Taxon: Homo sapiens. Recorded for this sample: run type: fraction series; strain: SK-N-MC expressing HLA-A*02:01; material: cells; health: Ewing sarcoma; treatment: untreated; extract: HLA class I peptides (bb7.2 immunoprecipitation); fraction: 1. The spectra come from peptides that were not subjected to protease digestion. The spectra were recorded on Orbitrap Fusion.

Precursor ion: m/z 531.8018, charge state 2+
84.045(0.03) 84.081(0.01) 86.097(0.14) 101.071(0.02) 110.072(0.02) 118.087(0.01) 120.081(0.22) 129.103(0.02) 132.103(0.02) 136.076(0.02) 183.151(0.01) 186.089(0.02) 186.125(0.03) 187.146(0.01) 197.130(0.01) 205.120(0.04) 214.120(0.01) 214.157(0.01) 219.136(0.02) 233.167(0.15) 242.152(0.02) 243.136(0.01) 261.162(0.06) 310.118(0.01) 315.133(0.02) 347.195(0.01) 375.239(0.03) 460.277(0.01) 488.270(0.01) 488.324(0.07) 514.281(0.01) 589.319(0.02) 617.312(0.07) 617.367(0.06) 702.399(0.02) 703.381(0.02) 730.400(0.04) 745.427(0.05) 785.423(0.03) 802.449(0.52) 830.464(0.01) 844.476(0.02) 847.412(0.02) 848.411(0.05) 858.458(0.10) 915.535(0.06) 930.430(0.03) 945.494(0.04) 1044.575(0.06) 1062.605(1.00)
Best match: FLGQEIRTV, probability 0.99
Molecular formula: C48H79N13O14; Bonds covered: 8 of 8; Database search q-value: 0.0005; Protein's organism: Homo sapiens; Measured neutral mass: 1061.589 Da; Residues whose order the peaks leave open: none
Annotation:
mz,ion
84.045,E-18 immonium
86.097,L/I immonium
101.071,Q immonium
118.087,y1
120.081,F immonium
186.089,internal-GQ
219.136,y2
233.167,a2
243.136,internal-EI
261.162,b2
315.133,internal-GQE
375.239,y3
488.324,y4
617.367,y5
745.427,y6
785.423,y7-17
802.449,y7
844.476,b7
915.535,y8
1062.605,prec